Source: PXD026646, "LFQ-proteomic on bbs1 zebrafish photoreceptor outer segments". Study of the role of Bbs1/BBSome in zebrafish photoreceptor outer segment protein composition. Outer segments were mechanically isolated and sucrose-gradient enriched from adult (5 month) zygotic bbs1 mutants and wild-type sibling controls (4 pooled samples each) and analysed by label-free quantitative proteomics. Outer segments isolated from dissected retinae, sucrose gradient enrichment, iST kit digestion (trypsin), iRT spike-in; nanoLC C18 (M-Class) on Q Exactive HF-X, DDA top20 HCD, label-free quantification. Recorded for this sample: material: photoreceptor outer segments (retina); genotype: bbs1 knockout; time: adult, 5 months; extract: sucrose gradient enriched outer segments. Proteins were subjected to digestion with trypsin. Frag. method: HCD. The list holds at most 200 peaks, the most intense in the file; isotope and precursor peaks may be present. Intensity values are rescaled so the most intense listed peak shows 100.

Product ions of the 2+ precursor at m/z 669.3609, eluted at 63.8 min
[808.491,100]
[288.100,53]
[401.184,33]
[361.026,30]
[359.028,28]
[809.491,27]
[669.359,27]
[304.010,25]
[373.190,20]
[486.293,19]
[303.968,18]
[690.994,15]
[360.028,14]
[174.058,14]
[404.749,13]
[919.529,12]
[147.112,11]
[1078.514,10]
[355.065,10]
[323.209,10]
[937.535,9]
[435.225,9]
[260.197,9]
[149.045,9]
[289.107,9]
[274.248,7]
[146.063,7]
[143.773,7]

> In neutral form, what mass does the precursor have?
1336.707 Da. Working: subtract the proton mass 1.00728 from the m/z, then multiply by 2.

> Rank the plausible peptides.
[Acetyl]-MNLEPPKPEIK (confidence 0.99)

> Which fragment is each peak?
146.063 → a1+
147.112 → y1+
174.058 → b1+
260.197 → y2+
288.100 → b2+
289.107 → b2+ M+1
323.209 → int(PPK)
373.190 → a3+
401.184 → b3+
404.749 → y7++
486.293 → y4+
669.359 → p++
808.491 → y7+
809.491 → y7+ M+1
919.529 → y8-H2O+
937.535 → y8+
1078.514 → b9+